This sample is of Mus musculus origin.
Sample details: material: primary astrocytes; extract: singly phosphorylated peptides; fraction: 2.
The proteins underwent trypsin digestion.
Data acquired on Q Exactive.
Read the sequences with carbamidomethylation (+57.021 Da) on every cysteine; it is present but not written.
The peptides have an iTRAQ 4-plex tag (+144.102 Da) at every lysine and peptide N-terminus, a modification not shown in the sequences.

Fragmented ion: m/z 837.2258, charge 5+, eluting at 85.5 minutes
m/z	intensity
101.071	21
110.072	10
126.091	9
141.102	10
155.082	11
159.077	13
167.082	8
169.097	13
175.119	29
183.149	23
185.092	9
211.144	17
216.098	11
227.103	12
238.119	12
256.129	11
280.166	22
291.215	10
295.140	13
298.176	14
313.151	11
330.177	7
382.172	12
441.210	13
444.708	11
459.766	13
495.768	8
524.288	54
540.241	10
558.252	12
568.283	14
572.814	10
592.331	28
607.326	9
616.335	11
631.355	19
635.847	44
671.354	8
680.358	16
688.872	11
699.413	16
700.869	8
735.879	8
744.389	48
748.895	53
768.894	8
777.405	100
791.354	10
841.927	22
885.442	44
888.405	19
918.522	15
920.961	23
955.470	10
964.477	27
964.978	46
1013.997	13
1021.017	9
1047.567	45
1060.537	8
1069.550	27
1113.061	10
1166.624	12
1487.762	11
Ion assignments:
mz,ion
175.119,y1 +R
699.413,y7
592.331,y12²⁺
635.847,y13²⁺ +S
748.895,y15²⁺ +PE
777.405,y16²⁺ +G
841.927,y17²⁺ +E
885.442,y18²⁺ +S
920.961,y19²⁺ +A
964.477,y20²⁺ +S
1021.017,y21²⁺ +L
1069.550,y22²⁺ +P
1113.061,y23²⁺ +S
918.522,b6
459.766,b6²⁺
1047.567,b7 +E
524.288,b7²⁺
572.814,b8²⁺ +P
616.335,b9²⁺ +S
680.358,b10²⁺ +Q
1487.762,b11 +Q
744.389,b11²⁺
1166.624,y12-NH3
768.894,y16-NH3²⁺
955.470,y20-H2O²⁺
1060.537,y22-H2O²⁺
607.326,b9-H2O²⁺
671.354,b10-H2O²⁺
735.879,b11-NH3²⁺
1013.997,b18-H2O²⁺
141.102,PA-CO internal
155.082,GP internal
159.077,AS internal
167.082,PS-H2O internal
169.097,PA internal
183.149,PL-CO internal
185.092,PS internal
211.144,PL internal
216.098,SQ internal
227.103,EP internal
238.119,PAS-H2O internal
256.129,PAS internal
280.166,SPL-H2O internal
295.140,PSQ-H2O internal
298.176,SPL internal
313.151,PSQ internal
441.210,PSQQ internal
101.071,imm(Q)
964.978,y20²⁺ isotope
Shortlist:
#1 KANSTQEPSQQPASSGASPLSASEGPESPGSSRPSVAGLR [90%]
Molecular formula: C167[13C]6H285N53[15N]2O65; Calculated mass: 4181.0829 Da; Mass error: +2.3 ppm; Intensity explained: 86%; From protein: PDZ and LIM domain protein 5 (Pdlim5, Q8CI51); Protein positions: 305-344; Order taken from the database: K1-Q6, P12-A17, P26-E27, P29-R33, P34-L39